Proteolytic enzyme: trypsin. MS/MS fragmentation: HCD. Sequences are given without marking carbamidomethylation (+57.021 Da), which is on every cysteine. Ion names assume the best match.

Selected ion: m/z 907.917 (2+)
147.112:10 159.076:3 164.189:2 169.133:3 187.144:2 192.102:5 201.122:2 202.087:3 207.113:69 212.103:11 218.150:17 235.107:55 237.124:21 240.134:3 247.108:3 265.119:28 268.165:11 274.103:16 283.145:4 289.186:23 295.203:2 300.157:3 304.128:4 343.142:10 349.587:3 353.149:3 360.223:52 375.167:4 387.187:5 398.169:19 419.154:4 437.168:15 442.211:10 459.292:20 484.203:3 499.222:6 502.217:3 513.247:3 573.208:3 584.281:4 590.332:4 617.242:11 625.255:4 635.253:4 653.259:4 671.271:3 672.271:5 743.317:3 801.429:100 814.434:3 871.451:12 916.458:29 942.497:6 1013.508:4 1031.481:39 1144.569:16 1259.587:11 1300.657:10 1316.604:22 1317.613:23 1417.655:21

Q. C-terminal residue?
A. Lysine, written K.

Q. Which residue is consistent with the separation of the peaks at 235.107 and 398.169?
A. A gap of 163.062 fits tyrosine (Y), residue mass 163.063.

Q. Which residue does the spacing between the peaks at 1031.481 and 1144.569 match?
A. For a gap of 113.088, the match is leucine or isoleucine (L/I), with residue mass 113.084.

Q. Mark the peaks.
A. 147.112 = y1 | 159.076 = TG internal | 201.122 = y2-17 | 207.113 = a2 | 212.103 = PN internal | 218.150 = y2 | 235.107 = b2 | 237.124 = YT-28 internal | 247.108 = YT-18 internal | 265.119 = YT internal | 274.103 = TGD internal | 289.186 = y3 | 343.142 = PNM internal | 360.223 = y4 | 387.187 = TGDL internal | 398.169 = b3 | 437.168 = YTGD internal | 442.211 = PNMV internal | 459.292 = y5 | 499.222 = b4 | 513.247 = PNMVA internal | 590.332 = y6 | 653.259 = b6-18 | 671.271 = b6 | 801.429 = y8 | 916.458 = y9 | 1031.481 = y10 | 1144.569 = y11 | 1259.587 = y12 | 1316.604 = y13 | 1317.613 = y13 isotope | 1417.655 = y14

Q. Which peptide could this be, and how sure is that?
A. {"SFYTGDLDDPNMVAAAK": "99%"}

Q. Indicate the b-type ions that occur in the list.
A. b2, b3, b4 and b6.

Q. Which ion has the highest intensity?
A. m/z 801.429 corresponds to y8, i.e. the last 8 residues (PNMVAAAK), charge 1+.